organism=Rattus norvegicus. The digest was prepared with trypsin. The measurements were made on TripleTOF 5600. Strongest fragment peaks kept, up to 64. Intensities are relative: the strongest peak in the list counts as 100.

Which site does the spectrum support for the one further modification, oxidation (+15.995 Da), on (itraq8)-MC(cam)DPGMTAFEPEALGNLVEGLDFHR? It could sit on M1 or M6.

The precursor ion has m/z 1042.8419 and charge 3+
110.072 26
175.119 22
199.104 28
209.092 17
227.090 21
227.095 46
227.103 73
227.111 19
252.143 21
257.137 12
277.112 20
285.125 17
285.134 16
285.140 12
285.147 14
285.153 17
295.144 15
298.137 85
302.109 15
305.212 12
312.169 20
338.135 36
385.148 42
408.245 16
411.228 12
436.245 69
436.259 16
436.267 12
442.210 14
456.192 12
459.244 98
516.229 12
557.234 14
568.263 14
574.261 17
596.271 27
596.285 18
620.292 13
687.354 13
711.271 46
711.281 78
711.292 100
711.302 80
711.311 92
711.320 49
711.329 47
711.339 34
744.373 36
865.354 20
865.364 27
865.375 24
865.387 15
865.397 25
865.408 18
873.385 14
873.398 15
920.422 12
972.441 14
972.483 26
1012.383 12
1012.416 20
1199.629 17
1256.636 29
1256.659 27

The modification is placed on M6, which gives (itraq8)-MC(cam)DPGM(ox)TAFEPEALGNLVEGLDFHR. Compatible with b1+ at 436.259, b2+ at 596.285 and b3+ at 711.311: M6. Not compatible: M1.

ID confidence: almost certain
Ions assigned: 110.072 imm. H; 175.119 y1+; 298.137 int. PEA; 305.212 whole tag; 436.259 b1+; 459.244 y3+; 596.285 b2+; 687.354 y5+; 711.311 b3+; 744.373 y6+; 865.387 b5+; 972.483 y8+; 1012.416 b6+; 1199.629 y10+; 1256.636 y11+